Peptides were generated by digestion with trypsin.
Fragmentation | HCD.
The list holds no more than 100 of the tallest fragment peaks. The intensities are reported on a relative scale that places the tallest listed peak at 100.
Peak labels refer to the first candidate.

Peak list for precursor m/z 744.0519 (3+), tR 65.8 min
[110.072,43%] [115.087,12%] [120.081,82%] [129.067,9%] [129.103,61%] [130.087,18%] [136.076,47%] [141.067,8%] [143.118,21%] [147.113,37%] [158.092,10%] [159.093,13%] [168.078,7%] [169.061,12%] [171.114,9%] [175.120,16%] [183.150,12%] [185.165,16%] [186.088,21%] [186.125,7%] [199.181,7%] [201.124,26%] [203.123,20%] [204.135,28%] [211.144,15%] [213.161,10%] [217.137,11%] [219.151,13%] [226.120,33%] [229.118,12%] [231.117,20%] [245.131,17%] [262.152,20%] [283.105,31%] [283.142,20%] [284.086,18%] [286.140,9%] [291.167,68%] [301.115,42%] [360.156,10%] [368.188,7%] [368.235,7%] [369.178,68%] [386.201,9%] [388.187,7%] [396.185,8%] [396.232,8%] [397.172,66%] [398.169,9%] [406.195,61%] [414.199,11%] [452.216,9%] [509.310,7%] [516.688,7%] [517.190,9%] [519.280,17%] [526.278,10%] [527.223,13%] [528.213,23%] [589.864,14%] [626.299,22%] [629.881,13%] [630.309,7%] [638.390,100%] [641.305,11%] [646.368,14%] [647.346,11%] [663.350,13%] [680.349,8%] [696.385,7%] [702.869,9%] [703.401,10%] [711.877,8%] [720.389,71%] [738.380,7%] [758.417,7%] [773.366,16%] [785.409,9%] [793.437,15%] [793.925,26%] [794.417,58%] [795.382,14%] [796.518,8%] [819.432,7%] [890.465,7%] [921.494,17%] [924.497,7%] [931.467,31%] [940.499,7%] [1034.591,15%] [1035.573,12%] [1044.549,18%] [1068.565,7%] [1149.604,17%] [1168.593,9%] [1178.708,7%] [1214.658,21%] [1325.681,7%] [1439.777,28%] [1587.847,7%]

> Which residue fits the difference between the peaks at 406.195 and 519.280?
The gap comes to 113.085. The residue that fits is leucine or isoleucine (L/I), residue mass 113.084.

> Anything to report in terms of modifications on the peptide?
Yes, as follows: deamidation on N17.

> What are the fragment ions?
- imm H, 110.072
- imm F, 120.081
- y1-H2O, 129.103
- y1-NH3, 130.087
- internal-GL-CO, 143.118
- y1, 147.113
- a2, 158.092
- b2-H2O, 168.078
- b2-NH3, 169.061
- internal-GL, 171.114
- b2, 186.088
- y2-H2O, 186.125
- internal-DI-CO, 201.124
- internal-MV-CO, 203.123
- y2, 204.135
- internal-IM-CO, 217.137
- internal-PQ, 226.120
- internal-DI, 229.118
- internal-MV, 231.117
- internal-IM, 245.131
- b3-H2O, 283.105
- internal-PQG, 283.142
- b3-NH3, 284.086
- internal-GDI, 286.140
- y3, 291.167
- b3, 301.115
- y4-H2O, 388.187
- b4-H2O, 396.185
- b4-NH3, 397.172
- y4, 406.195
- b4, 414.199
- internal-PQGLL, 509.310
- y5, 519.280
- internal-LHFQ, 526.278
- b5-NH3, 528.213
- b6-H2O, 626.299
- y6-NH3, 630.309
- internal-PQGLLH, 646.368
- y12-NH3++, 663.350
- y13-NH3++, 711.877
- y13++, 720.389
- parent-NH3+++, 738.380
- b7-H2O, 773.366
- y14-NH3++, 785.409
- y14++, 793.925
- y8, 931.467
- y9, 1044.549
- b11-H2O, 1168.593
- y11, 1214.658
- y12-NH3, 1325.681
- y13, 1439.777

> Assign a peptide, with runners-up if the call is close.
QGDIMVFPQGLLHFQIN[+0.9840]SGK [0.99]

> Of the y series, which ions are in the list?
y1, y2, y3, y4, y5, y8, y9, y11, y13 and y14.

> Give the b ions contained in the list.
b2, b3 and b4.

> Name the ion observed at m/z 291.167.
The peak at m/z 291.167 is assigned to y3, which represents the last 3 residues (SGK), charge 1+.